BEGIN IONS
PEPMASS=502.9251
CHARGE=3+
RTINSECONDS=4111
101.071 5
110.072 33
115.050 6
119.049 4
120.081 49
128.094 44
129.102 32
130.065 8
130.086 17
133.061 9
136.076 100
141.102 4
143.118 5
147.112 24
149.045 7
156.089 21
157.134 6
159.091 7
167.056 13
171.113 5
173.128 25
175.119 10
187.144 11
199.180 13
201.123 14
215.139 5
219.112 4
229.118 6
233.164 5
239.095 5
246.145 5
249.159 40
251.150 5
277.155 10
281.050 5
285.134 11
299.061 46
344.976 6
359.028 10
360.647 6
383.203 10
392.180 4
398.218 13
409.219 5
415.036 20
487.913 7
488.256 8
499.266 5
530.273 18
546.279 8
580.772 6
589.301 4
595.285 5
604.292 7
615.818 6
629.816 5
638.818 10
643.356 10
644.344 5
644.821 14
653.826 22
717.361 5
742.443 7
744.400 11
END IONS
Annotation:
m/z 133.06: y1 +N
m/z 246.15: y2 +L
m/z 383.20: y3 +H
m/z 530.27: y4 +F
m/z 643.36: y5 +I
m/z 744.40: y6 +T
m/z 615.82: y9++ +DEK(gg)
m/z 277.16: b2 +YL
m/z 392.18: b3 +D
m/z 115.05: y1-H2O
m/z 229.12: y2-NH3
m/z 249.16: a2
m/z 398.22: int IFH
m/z 499.27: int TIFH
m/z 110.07: imm(H)
m/z 120.08: imm(F)
m/z 136.08: imm(Y)
Possible sequences: {"YLDEK(gg)TIFHLN": "very likely"}
Calculated mass: 1505.7514 Da | Explained intensity: 39% | Cleavages seen: 8 of 10 | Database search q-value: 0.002 | Observed mass: 1505.753 Da | Peptide ends: one end was not made by the enzyme | Order not fixed by the main ion series: Y1-L2, E4-K5

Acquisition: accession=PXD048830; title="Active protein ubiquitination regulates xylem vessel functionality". The biological source of the sample is Arabidopsis thaliana. Experimental condition: material: seedling; treatment: dexamethasone (DEX); dose: 10 uM; time: 6 h; medium: Murashige and Skoog medium; extract: ubiquitin remnant (K-ε-GG) peptide immunoprecipitation. The digest was prepared with trypsin. Setup: Q Exactive Plus, HCD.